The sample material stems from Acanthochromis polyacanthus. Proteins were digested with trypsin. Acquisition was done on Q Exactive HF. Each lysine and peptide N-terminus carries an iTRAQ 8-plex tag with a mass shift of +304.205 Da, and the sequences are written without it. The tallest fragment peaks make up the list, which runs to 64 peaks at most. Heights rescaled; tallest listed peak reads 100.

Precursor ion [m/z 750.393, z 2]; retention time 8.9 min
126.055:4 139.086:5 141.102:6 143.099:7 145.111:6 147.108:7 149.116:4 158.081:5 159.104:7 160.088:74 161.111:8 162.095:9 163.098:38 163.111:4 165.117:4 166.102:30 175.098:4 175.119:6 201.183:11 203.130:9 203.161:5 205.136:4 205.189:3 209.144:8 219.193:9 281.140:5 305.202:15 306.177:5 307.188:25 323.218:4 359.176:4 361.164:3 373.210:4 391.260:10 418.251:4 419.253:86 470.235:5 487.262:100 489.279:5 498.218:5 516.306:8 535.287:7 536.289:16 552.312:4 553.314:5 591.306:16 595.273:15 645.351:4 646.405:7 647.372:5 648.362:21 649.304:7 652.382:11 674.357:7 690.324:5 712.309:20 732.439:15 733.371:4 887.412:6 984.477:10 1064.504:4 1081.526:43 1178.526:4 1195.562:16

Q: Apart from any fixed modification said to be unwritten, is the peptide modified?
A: Negative.

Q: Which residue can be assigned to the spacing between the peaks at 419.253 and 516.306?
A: The gap equals 97.053 and corresponds to proline (P), which has a residue mass of 97.053.

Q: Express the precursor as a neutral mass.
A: 1498.771 Da. Working: subtract the proton mass 1.00728 from the m/z, then multiply by 2.

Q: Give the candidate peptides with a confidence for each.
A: NPPPSTDPNTR
Est. probability: 0.98
Also possible: nothing close

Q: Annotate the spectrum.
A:
- y4, 487.262
- b1, 419.253
- y10, 1081.526
- internal PPPSTD, 595.273
- y9, 984.477
- a1, 391.260
- b2, 516.306
- y1, 175.119
- y8, 887.412
- internal PPSTD, 498.218
- y4-NH3, 470.235
- y10-NH3, 1064.504

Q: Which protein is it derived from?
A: Far upstream element-binding protein 3-like (A0A3Q1FG62), residues 395 to 405.

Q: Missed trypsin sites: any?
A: None were missed.

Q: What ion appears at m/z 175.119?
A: At m/z 175.119 the ion is y1, which denotes the last residue (R), charge 1+.

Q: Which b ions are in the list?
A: b1 and b2.